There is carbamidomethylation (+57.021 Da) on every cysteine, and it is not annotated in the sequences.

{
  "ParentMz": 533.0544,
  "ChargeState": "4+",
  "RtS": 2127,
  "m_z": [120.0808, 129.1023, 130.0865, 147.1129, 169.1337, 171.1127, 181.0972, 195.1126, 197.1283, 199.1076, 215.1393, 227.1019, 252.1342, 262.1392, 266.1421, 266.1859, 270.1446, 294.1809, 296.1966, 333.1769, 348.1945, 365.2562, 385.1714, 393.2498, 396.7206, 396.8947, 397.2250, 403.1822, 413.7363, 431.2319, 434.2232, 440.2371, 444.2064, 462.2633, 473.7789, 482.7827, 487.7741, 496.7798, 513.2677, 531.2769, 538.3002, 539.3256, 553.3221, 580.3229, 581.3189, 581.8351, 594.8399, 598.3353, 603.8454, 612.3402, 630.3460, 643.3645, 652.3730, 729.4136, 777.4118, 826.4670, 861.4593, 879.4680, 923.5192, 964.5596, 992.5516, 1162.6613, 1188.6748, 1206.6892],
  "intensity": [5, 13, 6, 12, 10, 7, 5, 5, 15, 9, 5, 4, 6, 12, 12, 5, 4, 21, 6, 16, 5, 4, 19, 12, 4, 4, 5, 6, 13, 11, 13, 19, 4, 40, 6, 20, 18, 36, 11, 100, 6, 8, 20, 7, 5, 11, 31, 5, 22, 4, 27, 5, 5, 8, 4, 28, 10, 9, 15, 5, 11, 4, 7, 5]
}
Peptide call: KRPESPPSILTPPVVPTADK
Reliability: secure
Other possibilities: none close
Calculated mass: 2128.1892 Da
Precursor error: -0.3 ppm
Backbone bonds with an ion: 15 of 19
Order not shown by the fragments: K1-S5
Assigned peaks: y1 (147.1129), y2 (262.1392), y3 (333.1769), y4 (434.2232), y5 (531.2769), y5 2+ (266.1421), y6 (630.3460), y7 (729.4136), y8 (826.4670), y8 2+ (413.7363), y9 (923.5192), y9 2+ (462.2633), b5 (598.3353), b6 2+ (348.1945), b7 2+ (396.7206), b8 (879.4680), b8 2+ (440.2371), b9 (992.5516), b9 2+ (496.7798), b10 2+ (553.3221), b11 (1206.6892), b11 2+ (603.8454), b12 2+ (652.3730), y1-H2O (129.1023), y1-NH3 (130.0865), y5-H2O (513.2677), y6-H2O (612.3402), b5-H2O (580.3229), b8-H2O (861.4593), b8-H2O 2+ (431.2319), b9-H2O 2+ (487.7741), b11-H2O (1188.6748), b11-H2O 2+ (594.8399), b12-H2O 2+ (643.3645), a9 (964.5596), internal PV-CO (169.1337), internal TP-CO (171.1127), internal TP-H2O (181.0972), internal PP (195.1126), internal PV (197.1283), internal TP (199.1076), internal LT (215.1393), internal PE (227.1019), internal PTA-H2O (252.1342), internal PTA (270.1446), internal PPV (294.1809), internal PVV (296.1966), internal PTAD (385.1714), internal PPVV (393.2498)

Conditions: Conditions of this sample: run type: standard. Frag. method: HCD. These are synthetic peptides, not a digest.